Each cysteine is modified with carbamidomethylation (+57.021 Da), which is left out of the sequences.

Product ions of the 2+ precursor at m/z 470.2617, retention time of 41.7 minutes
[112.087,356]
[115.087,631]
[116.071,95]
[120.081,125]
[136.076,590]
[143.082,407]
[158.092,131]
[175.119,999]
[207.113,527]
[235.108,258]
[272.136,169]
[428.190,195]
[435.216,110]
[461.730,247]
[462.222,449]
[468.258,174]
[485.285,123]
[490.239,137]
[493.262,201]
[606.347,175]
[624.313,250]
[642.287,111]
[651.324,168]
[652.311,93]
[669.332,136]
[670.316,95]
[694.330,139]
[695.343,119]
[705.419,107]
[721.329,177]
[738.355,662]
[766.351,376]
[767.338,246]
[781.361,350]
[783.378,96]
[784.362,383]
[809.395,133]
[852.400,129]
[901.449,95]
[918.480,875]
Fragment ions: Y immonium (136.076), a2 (207.113), b2 (235.108), y5 (493.262), y6 (606.347), y7 (705.419)
Possible identities:
- AYVIGTSTK, 0.55

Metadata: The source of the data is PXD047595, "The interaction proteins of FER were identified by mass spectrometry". Sample source (organism): Arabidopsis thaliana. The proteins underwent trypsin digestion. Measured on Q Exactive Plus (HCD).